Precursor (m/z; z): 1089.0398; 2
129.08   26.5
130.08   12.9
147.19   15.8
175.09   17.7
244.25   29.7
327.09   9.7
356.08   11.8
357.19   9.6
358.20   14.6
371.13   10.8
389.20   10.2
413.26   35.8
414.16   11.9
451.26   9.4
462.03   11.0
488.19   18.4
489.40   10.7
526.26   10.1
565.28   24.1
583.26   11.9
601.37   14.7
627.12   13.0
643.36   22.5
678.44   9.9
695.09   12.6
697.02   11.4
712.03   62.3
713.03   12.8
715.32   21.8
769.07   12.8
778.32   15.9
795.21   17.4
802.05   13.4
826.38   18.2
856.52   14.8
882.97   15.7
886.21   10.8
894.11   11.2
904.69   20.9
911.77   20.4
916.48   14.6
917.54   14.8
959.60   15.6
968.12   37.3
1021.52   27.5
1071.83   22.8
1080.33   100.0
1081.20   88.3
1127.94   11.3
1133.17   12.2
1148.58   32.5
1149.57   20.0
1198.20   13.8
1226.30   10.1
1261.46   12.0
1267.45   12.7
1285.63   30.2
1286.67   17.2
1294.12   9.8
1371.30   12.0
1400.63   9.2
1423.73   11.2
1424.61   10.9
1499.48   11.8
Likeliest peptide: (ac)-AELGLNDHHQNEVINYIR
Certainty: secure, 99%
Molecular formula: C94H145N29O31
Calculated monoisotopic mass: 2176.0661 Da
Precursor mass error: -0.5 ppm
Backbone bonds with an ion: 12 of 17
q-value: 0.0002
Observed mass: 2176.065 Da
Annotated peaks:
m/z 175.09: y(1)
m/z 356.08: b(3)
m/z 413.26: b(4)
m/z 414.16: b(4) iso1
m/z 451.26: y(3)
m/z 526.26: b(5)
m/z 565.28: y(4)
m/z 643.36: y(10) 2+
m/z 678.44: y(5)
m/z 712.03: y(11) 2+
m/z 826.38: y(13) 2+
m/z 882.97: y(14) 2+
m/z 968.12: y(16) 2+
m/z 1080.33: parent-H2O 2+
m/z 1148.58: y(9)
m/z 1149.57: y(9) iso1
m/z 1285.63: y(10)
m/z 1286.67: y(10) iso1
m/z 1400.63: b(12)

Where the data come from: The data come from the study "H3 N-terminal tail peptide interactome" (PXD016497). Sample organism: Xenopus laevis. Recorded for this sample: material: egg extract; extract: biotinylated H3.3 N-terminal tail peptide pull-down, streptavidin beads. Digestion protease: trypsin. Recorded with HCD fragmentation (instrument: Orbitrap Fusion). Fragment masses are of low resolution, good to about 0.5 m/z.